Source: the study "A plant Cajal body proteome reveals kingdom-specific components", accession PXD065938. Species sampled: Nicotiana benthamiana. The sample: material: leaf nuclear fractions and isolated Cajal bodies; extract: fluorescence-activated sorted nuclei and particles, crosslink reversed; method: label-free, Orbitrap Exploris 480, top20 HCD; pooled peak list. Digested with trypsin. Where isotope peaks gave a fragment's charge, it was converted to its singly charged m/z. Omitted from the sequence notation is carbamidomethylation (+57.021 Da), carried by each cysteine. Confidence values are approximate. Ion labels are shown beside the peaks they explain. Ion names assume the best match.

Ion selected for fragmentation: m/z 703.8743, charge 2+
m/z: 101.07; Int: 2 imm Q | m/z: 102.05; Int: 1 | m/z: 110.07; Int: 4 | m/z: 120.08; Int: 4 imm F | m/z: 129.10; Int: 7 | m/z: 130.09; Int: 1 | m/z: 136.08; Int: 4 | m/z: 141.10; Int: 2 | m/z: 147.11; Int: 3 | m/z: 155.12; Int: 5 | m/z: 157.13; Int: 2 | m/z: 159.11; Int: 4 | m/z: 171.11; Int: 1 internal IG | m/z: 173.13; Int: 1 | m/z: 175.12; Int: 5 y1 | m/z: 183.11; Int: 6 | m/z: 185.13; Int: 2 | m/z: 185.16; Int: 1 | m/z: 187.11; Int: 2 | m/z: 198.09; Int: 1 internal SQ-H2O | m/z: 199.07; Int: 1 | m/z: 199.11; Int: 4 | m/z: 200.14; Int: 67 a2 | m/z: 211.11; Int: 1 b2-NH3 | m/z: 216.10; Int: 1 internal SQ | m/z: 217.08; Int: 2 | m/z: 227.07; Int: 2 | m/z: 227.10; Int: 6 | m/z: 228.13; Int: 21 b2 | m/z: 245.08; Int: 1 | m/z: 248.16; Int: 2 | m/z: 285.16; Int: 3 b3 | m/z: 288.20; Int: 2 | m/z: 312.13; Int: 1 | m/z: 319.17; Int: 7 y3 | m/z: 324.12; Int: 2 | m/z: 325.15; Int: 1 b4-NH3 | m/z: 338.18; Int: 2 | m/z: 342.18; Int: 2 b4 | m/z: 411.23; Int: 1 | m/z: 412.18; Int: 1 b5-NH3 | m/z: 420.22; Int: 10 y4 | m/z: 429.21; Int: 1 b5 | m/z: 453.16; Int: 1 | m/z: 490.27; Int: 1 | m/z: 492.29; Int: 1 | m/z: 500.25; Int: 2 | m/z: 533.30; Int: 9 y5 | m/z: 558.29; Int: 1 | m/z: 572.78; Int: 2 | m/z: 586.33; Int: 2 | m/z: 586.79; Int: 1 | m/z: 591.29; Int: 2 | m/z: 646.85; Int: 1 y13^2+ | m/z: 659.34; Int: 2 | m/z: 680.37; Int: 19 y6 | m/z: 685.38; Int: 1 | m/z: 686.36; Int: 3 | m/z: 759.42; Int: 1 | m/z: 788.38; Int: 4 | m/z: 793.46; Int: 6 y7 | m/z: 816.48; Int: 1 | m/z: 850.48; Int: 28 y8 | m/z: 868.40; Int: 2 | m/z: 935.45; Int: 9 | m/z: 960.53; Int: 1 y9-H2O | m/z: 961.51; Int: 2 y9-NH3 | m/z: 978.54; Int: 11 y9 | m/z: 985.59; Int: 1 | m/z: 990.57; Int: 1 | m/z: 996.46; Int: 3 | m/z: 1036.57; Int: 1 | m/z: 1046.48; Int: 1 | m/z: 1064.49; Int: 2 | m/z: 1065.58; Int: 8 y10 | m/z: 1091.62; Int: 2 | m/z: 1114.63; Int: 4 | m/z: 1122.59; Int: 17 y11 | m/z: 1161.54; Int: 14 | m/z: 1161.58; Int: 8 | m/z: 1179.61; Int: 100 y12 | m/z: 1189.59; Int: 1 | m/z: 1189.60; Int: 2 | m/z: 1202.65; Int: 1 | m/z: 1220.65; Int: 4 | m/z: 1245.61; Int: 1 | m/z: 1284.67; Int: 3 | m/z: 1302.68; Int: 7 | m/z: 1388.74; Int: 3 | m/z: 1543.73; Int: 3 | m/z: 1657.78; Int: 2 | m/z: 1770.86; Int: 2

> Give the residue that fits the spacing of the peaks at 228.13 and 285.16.
Spacing 57.03 -> glycine (G), residue mass 57.02.

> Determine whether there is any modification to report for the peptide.
Modifications to report: none.

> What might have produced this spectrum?
NIGGSQGLFLTGSR (confidence 99%)

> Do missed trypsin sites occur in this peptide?
None were missed.

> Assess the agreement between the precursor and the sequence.
That is an error of +1.9 ppm, since the calculated m/z is 703.8730.

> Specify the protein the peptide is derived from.
Cleavage and polyadenylation specificity factor subunit 1 isoform X1 (LOC104244385, A0A1U7Y4P0, Nicotiana sylvestris), residues 596 to 609; it is shared, with other genes numbering 2.

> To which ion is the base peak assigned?
m/z 1179.61 = y12; the last 12 residues (GGSQGLFLTGSR), charge 1+.